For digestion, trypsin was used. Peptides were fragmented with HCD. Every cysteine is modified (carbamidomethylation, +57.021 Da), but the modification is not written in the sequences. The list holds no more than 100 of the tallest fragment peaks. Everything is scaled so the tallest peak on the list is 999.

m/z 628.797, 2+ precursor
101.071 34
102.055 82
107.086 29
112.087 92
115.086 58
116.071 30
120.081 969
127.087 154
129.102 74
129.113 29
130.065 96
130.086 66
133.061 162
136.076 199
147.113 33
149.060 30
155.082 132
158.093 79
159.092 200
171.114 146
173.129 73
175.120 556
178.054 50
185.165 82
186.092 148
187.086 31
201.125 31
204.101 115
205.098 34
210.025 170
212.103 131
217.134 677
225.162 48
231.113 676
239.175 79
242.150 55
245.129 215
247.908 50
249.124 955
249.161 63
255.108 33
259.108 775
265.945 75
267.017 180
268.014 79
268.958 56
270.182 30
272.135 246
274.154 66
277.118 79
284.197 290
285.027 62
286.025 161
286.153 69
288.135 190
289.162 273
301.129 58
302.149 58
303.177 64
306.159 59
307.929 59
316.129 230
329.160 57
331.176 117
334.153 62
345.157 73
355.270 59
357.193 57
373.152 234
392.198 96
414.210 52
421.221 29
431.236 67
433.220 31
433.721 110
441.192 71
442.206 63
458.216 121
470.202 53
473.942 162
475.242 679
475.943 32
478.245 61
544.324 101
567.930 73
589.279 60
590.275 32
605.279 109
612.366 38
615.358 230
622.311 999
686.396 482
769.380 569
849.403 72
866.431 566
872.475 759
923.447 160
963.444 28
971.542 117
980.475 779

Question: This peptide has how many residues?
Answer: It contains 10 residues.

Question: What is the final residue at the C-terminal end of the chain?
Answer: Arginine (R).

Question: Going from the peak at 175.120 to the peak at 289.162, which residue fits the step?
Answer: Spacing 114.042 -> asparagine (N), residue mass 114.043.

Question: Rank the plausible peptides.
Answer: EFGGPFFWNR (99%)

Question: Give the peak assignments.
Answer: {"y1 +R": 175.120, "y2 +N": 289.162, "y3 +W": 475.242, "y4 +F": 622.311, "y5 +F": 769.380, "y6 +P": 866.431, "y6^2+": 433.721, "y7 +G": 923.447, "y8 +G": 980.475, "b2 +EF": 277.118, "y1-NH3": 158.093, "y2-NH3": 272.135, "y3-NH3": 458.216, "y4-NH3": 605.279, "y6-NH3": 849.403, "y8-NH3": 963.444, "b2-H2O": 259.108, "b3-H2O": 316.129, "b4-H2O": 373.152, "b5-H2O": 470.202, "a1": 102.055, "a2": 249.124, "int GP-CO": 127.087, "int GP": 155.082, "int FG": 205.098, "int GGP": 212.103, "int PF-CO": 217.134, "int PF": 245.129, "int WN": 301.129, "int GPF": 302.149, "int FW-CO": 306.159, "int FW": 334.153, "int PFF": 392.198, "imm. R-NH3": 112.087, "imm. F": 120.081, "imm. R": 129.113, "imm. W": 159.092}

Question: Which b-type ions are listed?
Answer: b2.